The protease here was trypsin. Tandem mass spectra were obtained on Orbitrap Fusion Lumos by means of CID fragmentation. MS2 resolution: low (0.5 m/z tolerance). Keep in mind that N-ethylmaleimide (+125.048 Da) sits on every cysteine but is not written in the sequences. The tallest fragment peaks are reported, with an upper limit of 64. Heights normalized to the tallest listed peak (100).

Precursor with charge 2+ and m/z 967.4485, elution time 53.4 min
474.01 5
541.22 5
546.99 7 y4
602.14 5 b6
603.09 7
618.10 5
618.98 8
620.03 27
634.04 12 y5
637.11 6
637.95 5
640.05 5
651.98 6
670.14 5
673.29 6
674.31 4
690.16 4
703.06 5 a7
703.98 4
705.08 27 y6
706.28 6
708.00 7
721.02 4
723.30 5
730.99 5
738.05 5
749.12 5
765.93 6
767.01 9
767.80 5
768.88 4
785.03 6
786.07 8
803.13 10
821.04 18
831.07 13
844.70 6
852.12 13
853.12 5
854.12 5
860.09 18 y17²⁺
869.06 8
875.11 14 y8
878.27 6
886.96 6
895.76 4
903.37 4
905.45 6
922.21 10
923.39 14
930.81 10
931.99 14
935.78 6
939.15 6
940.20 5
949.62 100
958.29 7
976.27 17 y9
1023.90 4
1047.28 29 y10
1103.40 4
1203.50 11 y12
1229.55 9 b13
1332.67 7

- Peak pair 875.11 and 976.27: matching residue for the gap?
  Difference 101.16, in line with threonine (T) (residue mass 101.05).

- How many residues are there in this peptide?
  It contains 19 residues.

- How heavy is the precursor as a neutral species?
  The m/z less the proton mass (1.00728), all multiplied by 2, is 1932.882 Da.

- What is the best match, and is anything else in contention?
  TLSNGEEGVATGIASCSGR [99%]

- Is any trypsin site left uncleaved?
  Count: 0.

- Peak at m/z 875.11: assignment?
  m/z 875.11 is identified as y8, representing the last 8 residues (GIASCSGR), charge 1+.

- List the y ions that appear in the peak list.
  y4, y5, y6, y8, y9, y10, y12 and y17.

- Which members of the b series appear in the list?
  b6 and b13.